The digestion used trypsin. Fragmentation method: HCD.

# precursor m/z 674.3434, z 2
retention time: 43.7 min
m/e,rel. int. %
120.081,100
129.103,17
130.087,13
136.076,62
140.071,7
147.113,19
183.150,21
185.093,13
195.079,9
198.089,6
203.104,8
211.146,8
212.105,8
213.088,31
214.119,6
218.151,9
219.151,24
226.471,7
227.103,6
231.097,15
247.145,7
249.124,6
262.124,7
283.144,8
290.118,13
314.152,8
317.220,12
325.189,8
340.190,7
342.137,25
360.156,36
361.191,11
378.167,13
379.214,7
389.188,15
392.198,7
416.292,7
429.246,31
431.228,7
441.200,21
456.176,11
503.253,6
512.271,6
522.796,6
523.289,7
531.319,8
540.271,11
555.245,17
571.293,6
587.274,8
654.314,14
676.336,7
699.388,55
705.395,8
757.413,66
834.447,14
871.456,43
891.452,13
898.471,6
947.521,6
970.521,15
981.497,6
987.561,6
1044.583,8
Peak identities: y1 +K (147.113); y2 +A (218.151); y3 +V (317.220); y4 +V (416.292); y5 +D (531.319); y7 +PE (757.413); y7^2+ (379.214); y8 +N (871.456); y9 +V (970.521); b2 +ET (231.097); b3 +F (378.167); y1-H2O (129.103); y1-NH3 (130.087); b2-H2O (213.088); b3-H2O (360.156); a2 (203.104); internal NP (212.105); internal VN (214.119); internal FV-CO (219.151); internal PE (227.103); internal FV (247.145); internal TF (249.124); internal FVN (361.191); internal PEDV (441.200); internal NPED (456.176); internal PEDVV (540.271); imm. F (120.081)
Assignment: ETFVNPEDVVAK (0.99)
PTMs: none
Chemical formula: C60H94N14O21
Mass error: +0.3 ppm
Share of listed intensity explained: 53%
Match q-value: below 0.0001
Measured neutral mass: 1346.672 Da
Order taken from the database: E1-T2, P6-E7